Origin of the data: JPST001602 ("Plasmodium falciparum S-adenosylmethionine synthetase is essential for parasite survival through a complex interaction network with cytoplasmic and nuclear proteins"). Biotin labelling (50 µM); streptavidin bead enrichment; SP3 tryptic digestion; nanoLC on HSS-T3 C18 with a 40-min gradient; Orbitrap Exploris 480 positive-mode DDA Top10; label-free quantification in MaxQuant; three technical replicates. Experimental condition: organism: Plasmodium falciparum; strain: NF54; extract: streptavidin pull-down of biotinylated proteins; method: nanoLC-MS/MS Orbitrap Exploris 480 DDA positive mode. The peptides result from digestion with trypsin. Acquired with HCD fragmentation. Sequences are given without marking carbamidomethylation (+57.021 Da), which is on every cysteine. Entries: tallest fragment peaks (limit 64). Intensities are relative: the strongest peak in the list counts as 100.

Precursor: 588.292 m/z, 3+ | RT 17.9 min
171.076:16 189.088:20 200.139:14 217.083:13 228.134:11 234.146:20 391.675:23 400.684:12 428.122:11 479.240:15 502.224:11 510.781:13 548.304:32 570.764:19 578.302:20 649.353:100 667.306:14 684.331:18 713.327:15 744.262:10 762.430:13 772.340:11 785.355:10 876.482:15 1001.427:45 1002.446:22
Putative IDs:
1. TDERPNSSNITSNISK | 99%
Modifications: none | Calculated mass: 1761.8493 Da | Cleavages seen: 9 of 15 | Order not fixed by the main ion series: T1-D2, E3-R4, P5-N6, S12-I14, S15-K16
Fragment matches:
mz,ion
189.09,a2
200.14,NI-CO internal
217.08,b2
228.13,NI internal
234.15,y2
391.68,b7-H2O²⁺
400.68,b7²⁺
502.22,b4
548.30,y5
649.35,y6
713.33,b6
762.43,y7
876.48,y8
1001.43,b9